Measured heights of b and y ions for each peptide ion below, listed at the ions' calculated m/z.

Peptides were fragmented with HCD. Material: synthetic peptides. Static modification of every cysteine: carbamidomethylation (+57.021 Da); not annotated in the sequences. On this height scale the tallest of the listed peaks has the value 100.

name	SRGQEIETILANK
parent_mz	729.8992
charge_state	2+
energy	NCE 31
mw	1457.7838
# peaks
[147.113, 42] "y1+"
[261.156, 95] "y2+"
[301.162, 3] "b3+"
[332.193, 75] "y3+"
[336.177, 3] "b6++"
[400.698, 7] "b7++"
[429.220, 5] "b4+"
[445.277, 48] "y4+"
[451.222, 34] "b8++"
[507.764, 21] "b9++"
[558.263, 18] "b5+"
[558.361, 8] "y5+"
[564.306, 11] "b10++"
[599.825, 7] "b11++"
[659.409, 9] "y6+"
[671.347, 17] "b6+"
[788.451, 9] "y7+"
[800.390, 34] "b7+"
[901.437, 58] "b8+"
[1014.521, 100] "b9+"
[1030.578, 3] "y9+"
[1127.605, 70] "b10+"
[1198.643, 73] "b11+"
[1215.658, 10] "y11+"
[1312.686, 29] "b12+"

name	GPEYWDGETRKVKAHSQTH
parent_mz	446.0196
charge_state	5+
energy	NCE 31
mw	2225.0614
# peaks
[155.081, 25] "b2+"
[156.077, 66] "y1+"
[236.611, 1] "y4++"
[257.124, 11] "y2+"
[284.124, 28] "b3+"
[305.141, 14] "y5++"
[340.659, 8] "y6++"
[385.183, 2] "y3+"
[404.707, 4] "y7++"
[431.578, 26] "y11+++"
[447.187, 6] "b4+"
[472.215, 19] "y4+"
[474.592, 10] "y12+++"
[493.599, 88] "y13+++"
[531.941, 100] "y14+++"
[593.968, 10] "y15+++"
[609.274, 8] "y5+"
[633.267, 2] "b5+"
[646.863, 4] "y11++"
[680.311, 6] "y6+"
[739.895, 4] "y13++"
[797.408, 3] "y14++"
[808.406, 3] "y7+"
[809.405, 1] "b14++"
[907.474, 1] "y8+"

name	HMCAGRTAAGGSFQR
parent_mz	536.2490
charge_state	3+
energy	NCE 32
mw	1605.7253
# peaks
[175.119, 5] "y1+"
[269.107, 21] "b2+"
[357.152, 2] "b6++"
[443.195, 1] "b8++"
[478.713, 2] "b9++"
[554.286, 3] "y11++"
[579.251, 4] "b12++"
[589.805, 11] "y12++"
[594.299, 2] "y5+"
[651.321, 8] "y6+"
[652.785, 3] "b13++"
[669.820, 100] "y13++"
[722.358, 5] "y7+"
[735.340, 93] "y14++"
[793.395, 4] "y8+"
[894.443, 3] "y9+"

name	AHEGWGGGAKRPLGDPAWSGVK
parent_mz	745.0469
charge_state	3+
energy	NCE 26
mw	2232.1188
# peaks
[147.113, 1] "y1+"
[209.103, 6] "b2+"
[246.181, 1] "y2+"
[303.203, 1] "y3+"
[338.146, 3] "b3+"
[390.235, 1] "y4+"
[395.167, 1] "b4+"
[554.276, 1] "b11++"
[576.314, 1] "y5+"
[581.247, 1] "b5+"
[695.290, 1] "b7+"
[705.896, 1] "y13++"
[744.404, 9] "y7+"
[745.368, 100] "b15++"
[769.926, 1] "y15++"
[798.436, 1] "y16++"
[826.947, 4] "y17++"
[829.413, 1] "b17++"
[919.987, 1] "y18++"
[922.453, 1] "b18++"
[948.497, 7] "y19++"
[965.969, 1] "b19++"
[994.480, 1] "b20++"
[1013.019, 10] "y20++"
[1044.014, 1] "b21++"
[1126.589, 1] "y11+"

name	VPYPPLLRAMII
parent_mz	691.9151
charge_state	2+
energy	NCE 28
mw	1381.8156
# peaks
[197.128, 20] "b2+"
[360.192, 11] "b3+"
[457.245, 4] "b4+"
[512.323, 100] "y9++"
[569.826, 4] "b10++"
[593.854, 6] "y10++"
[626.368, 4] "b11++"
[642.381, 14] "y11++"
[926.586, 23] "y8+"
[1023.638, 55] "y9+"
[1186.702, 20] "y10+"

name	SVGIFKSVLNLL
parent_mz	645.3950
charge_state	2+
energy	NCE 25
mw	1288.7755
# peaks
[132.102, 14] "y1+"
[187.108, 46] "b2+"
[244.129, 20] "b3+"
[245.186, 38] "y2+"
[357.213, 17] "b4+"
[359.229, 7] "y3+"
[472.313, 9] "y4+"
[523.306, 62] "b10++"
[579.848, 34] "b11++"
[632.377, 9] "b6+"
[786.508, 9] "y7+"
[818.477, 29] "b8+"
[931.561, 40] "b9+"
[933.577, 47] "y8+"
[1045.604, 100] "b10+"
[1103.682, 89] "y10+"
[1158.688, 21] "b11+"

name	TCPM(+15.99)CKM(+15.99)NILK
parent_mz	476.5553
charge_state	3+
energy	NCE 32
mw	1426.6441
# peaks
[147.113, 25] "y1+"
[260.197, 23] "y2+"
[262.086, 41] "b2+"
[373.281, 2] "y3+"
[397.653, 3] "b6++"
[461.746, 5] "y7++"
[487.324, 4] "y4+"
[528.193, 2] "b8++"
[535.264, 14] "y8++"
[583.790, 100] "y9++"
[634.359, 6] "y5+"
[663.805, 6] "y10++"
[762.454, 4] "y6+"
[794.299, 5] "b6+"
[922.485, 15] "y7+"
[1069.520, 2] "y8+"